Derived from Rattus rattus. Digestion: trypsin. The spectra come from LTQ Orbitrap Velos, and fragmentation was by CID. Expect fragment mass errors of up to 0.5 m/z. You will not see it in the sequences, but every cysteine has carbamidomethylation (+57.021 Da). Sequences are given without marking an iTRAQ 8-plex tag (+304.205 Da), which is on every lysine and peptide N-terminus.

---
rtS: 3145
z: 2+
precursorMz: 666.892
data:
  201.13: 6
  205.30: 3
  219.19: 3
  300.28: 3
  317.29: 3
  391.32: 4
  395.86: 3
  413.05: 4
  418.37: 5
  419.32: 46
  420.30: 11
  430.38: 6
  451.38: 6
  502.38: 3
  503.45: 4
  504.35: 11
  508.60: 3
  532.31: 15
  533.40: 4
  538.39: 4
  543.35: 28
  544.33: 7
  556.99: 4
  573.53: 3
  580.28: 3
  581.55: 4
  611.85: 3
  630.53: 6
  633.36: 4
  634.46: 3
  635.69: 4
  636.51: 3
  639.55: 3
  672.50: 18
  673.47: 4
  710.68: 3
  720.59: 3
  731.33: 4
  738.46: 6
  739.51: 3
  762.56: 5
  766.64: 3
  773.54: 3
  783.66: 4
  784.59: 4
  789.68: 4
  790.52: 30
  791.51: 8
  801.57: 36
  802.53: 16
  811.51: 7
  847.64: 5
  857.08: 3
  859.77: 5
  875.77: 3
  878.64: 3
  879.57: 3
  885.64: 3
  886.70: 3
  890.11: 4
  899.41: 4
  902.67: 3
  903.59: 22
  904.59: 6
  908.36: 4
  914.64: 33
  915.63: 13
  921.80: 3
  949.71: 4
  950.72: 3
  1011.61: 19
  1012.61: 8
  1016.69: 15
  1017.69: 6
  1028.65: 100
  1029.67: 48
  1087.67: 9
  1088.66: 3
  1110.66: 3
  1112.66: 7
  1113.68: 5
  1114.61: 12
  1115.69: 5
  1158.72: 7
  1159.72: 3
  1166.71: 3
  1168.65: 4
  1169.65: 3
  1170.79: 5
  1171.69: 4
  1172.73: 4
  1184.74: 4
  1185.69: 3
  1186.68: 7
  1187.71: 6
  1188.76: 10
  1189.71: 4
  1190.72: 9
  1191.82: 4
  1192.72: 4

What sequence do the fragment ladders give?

The precursor ion at m/z 666.892 carries charge 2+, so its neutral mass is 1331.769 Da.

We read the y series from the C-terminus, starting from water plus a proton (19.018):
y ion 317.29: +298.27 = unidentified residues
y ion 430.38: +113.09 = L/I
y ion 543.35: +112.97 = L/I
y ion 672.50: +129.15 = E
y ion 801.57: +129.07 = E
y ion 914.64: +113.07 = L/I
End of the y ladder to MH+: 418.14 = N with the terminal +304.21

b series | from N-terminus | start H+ (1.007):
b1 419.32: +418.31 = N with the terminal +304.21
b2 532.31: +112.99 = L/I
b4 790.52: +258.21 = tentatively E + E
b5 903.59: +113.07 = L/I
b6 1016.69: +113.10 = L/I
b7 1087.67: +70.98 = A
b8 1158.72: +71.05 = A
Last b ion to MH+ minus water: 156.05 = R

Calculated mass 1331.772 Da; matched peptide NIEEILAAR. These steps cannot tell L from I.

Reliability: very high
Annotated peaks:
317.29	y(3)+
430.38	y(4)+
543.35	y(5)+
672.50	y(6)+
801.57	y(7)+
914.64	y(8)+
419.32	b(1)+
532.31	b(2)+
790.52	b(4)+
903.59	b(5)+
1016.69	b(6)+
1087.67	b(7)+
1158.72	b(8)+
300.28	y(3)-NH3+
773.54	b(4)-NH3+
885.64	b(5)-H2O+
391.32	a(1)+
504.35	a(2)+
762.56	a(4)+
420.30	b(1)+ 13C
533.40	b(2)+ 13C
544.33	y(5)+ 13C
673.47	y(6)+ 13C
791.51	b(4)+ 13C
802.53	y(7)+ 13C
904.59	b(5)+ 13C
915.63	y(8)+ 13C
1017.69	b(6)+ 13C
1088.66	b(7)+ 13C
1159.72	b(8)+ 13C